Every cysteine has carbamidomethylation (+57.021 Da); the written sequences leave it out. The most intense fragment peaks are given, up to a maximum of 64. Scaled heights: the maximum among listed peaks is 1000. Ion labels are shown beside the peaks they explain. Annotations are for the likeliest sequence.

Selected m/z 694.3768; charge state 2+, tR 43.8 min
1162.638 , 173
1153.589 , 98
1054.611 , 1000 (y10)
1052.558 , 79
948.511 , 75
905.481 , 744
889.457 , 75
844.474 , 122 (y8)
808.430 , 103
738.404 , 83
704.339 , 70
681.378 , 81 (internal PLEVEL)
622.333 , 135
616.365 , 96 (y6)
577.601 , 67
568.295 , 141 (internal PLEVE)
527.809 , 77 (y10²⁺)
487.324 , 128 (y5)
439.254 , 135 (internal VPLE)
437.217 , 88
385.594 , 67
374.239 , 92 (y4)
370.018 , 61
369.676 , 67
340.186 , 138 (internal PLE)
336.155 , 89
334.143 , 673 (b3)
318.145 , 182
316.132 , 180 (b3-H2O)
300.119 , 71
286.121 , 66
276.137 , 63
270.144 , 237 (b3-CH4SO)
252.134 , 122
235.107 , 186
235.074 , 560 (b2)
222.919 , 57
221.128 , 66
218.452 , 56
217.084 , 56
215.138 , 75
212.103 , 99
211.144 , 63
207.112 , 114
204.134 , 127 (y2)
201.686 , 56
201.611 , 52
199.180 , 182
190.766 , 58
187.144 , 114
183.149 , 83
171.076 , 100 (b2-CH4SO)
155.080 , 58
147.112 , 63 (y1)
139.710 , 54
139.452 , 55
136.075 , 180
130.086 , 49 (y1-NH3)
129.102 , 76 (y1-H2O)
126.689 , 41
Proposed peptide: M[Oxidation]SVPLEVELGLGK
Match probability: 99%
Mods: oxidation on M1; Formula: C61H106N14O20S; Backbone bonds with an ion: 8 of 12; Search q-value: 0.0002; Species: Flavobacterium johnsoniae; Neutral mass: 1386.739 Da

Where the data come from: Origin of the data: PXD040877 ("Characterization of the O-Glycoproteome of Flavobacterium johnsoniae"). Taxon: Flavobacterium johnsoniae UW101. Sample conditions: strain: UW101; extract: SDS-PAGE gel bands, trypsin digest. Digestion of the proteins employed trypsin. The instrument in this experiment was Orbitrap Fusion Lumos.